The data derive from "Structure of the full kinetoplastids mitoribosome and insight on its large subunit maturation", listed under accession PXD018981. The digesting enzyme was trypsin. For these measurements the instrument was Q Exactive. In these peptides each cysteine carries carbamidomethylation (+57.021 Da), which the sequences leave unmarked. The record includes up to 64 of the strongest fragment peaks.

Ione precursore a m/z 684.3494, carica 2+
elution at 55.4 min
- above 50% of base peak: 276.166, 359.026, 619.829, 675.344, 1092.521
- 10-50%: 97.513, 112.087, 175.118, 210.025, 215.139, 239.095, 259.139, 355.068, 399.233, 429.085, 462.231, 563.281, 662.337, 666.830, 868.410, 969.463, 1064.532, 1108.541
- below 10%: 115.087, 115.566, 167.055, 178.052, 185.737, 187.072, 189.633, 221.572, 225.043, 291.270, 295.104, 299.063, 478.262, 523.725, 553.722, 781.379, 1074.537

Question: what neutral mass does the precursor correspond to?
Applying (m/z − 1.00728) × 2 yields 1366.684 Da.

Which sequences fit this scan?
ELRTSFATGETR [near certain]

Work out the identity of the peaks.
175.118 -> y_1; 276.166 -> y_2; 462.231 -> y_4; 563.281 -> y_5; 781.379 -> y_7; 868.410 -> y_8; 969.463 -> y_9; 619.829 -> y_11++; 399.233 -> b_3; 1092.521 -> b_10; 259.139 -> y_2-NH3; 1108.541 -> y_10-NH3; 1074.537 -> b_10-H2O; 215.139 -> a_2; 1064.532 -> a_10; 675.344 -> precursor-H2O++; 187.072 -> internal GE; 112.087 -> immonium R-NH3

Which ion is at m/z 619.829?
m/z 619.829 corresponds to y_11++, i.e. the last 11 residues (LRTSFATGETR), charge 2+.

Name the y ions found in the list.
y1, y2, y4, y5, y7, y8, y9 and y11.